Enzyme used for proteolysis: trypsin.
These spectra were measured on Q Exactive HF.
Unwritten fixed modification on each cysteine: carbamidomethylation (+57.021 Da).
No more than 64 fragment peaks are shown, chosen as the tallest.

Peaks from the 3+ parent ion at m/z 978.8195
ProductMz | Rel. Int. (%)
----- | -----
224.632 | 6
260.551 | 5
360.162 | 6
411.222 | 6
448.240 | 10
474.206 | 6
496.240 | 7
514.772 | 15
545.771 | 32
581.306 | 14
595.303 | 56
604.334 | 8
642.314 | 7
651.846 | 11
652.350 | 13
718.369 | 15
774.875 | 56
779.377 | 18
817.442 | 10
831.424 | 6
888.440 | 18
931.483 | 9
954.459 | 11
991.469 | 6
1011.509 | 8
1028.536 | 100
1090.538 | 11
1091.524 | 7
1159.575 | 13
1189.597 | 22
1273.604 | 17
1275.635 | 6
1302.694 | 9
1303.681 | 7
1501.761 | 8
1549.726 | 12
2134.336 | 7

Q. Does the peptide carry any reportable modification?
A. Modifications to report: none.

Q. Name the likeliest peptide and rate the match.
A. IVEHYHPDVVIMDINMPNVNGVEATK (secure)

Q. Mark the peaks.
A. y10 1028.536; b10(2+) 595.303; b13(2+) 774.875; b9(2+) 545.771; b10 1189.597; b15(2+) 888.440; b6 779.377; y12 1273.604; y7 718.369; y10(2+) 514.772; int PNVNGV 581.306; b11(2+)+i 652.350; y11 1159.575; b11(2+) 651.846; b9 1090.538; y8 817.442; y4 448.240; b11 1302.694; y9 931.483; y10-NH3 1011.509; y6 604.334; y14 1501.761; b5 642.314; b8(2+) 496.240; b14(2+) 831.424; b8 991.469; int PDVV 411.222

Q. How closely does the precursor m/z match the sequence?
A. A theoretical m/z of 978.8211 puts the error at -1.7 ppm.

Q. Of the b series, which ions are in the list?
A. b5, b6, b8, b9, b10, b11, b13, b14 and b15.

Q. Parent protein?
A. Two-component response regulator (BATR1942_15640, A0ABM5M1N6), residues 44 to 69.

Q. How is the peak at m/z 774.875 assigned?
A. The peak at m/z 774.875 belongs to b13(2+), i.e. the first 13 residues (IVEHYHPDVVIMD), charge 2+.